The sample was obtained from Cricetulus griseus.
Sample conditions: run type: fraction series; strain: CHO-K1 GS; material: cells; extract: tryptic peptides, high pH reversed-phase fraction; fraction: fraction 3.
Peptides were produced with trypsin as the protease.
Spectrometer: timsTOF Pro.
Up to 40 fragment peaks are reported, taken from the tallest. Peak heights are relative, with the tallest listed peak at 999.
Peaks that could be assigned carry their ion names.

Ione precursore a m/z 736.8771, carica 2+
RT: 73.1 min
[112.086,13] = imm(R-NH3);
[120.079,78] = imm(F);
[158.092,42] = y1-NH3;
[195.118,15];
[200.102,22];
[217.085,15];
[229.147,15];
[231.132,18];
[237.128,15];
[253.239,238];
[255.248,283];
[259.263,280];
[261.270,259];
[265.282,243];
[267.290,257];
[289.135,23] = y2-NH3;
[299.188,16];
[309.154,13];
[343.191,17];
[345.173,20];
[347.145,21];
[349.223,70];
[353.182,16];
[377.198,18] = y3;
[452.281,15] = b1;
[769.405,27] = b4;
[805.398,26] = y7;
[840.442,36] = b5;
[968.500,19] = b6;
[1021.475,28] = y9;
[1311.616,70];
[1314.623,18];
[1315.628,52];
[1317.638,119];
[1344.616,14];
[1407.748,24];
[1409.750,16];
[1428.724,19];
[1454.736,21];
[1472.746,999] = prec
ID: [TMTpro]-FSETAQQAMR - probable, 90%
Formula: C56[13C]7H102N16[15N]2O20S | Calculated mass: 1471.7414 Da | Error: -1.2 ppm | Explained intensity: 38% | Neutral mass: 1471.740 Da | Stretches of unproven order: S2-E3, A8-R10